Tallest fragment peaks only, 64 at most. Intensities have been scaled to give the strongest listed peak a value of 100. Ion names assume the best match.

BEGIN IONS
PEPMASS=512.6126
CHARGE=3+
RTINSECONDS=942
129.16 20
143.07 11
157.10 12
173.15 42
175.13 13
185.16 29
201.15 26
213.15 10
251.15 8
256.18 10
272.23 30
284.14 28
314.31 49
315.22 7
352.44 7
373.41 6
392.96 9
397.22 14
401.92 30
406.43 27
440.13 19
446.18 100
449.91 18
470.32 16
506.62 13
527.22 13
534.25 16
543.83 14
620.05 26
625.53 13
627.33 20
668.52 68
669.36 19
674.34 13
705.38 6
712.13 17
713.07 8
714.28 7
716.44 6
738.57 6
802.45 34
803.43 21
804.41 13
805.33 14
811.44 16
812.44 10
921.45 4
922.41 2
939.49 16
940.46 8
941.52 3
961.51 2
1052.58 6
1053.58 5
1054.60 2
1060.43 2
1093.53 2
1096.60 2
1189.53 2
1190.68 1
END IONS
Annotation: 705.38 [y(6)] | 802.45 [y(7) +P] | 401.92 [y(7)^2] | 939.49 [y(8) +H] | 470.32 [y(8)^2] | 314.31 [y(8)^3] | 1052.58 [y(9) +I] | 527.22 [y(9)^2] | 620.05 [y(10)^2 +W] | 668.52 [y(11)^2 +P] | 446.18 [y(11)^3] | 712.13 [y(12)^2 +S] | 201.15 [b(2) +LS] | 129.16 [y(1)-H2O] | 392.96 [y(7)-H2O^2] | 921.45 [y(8)-H2O] | 716.44 [b(6)-H2O] | 173.15 [a(2)] | 506.62 [parent-H2O^3] | 803.43 [y(7)+i] | 922.41 [y(8)-H2O+i] | 940.46 [y(8)+i]
Peptide call: LSPWIHPDSKVEK
Est. probability: 0.99
PTMs: none | Formula: C71H110N18O20 | Error: +1.0 ppm | Backbone bonds with an ion: 7 of 12

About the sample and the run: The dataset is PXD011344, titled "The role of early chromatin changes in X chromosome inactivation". Biological source: Mus musculus. Conditions of this sample: strain: TX1072 female embryonic stem cell line or derived clone; material: embryonic stem cell nuclear extract; extract: anti-FLAG immunoprecipitation, on-bead digest. Digested with trypsin. Fragmentation: HCD; instrument: Orbitrap Fusion. Fragment tolerance: 0.5 m/z.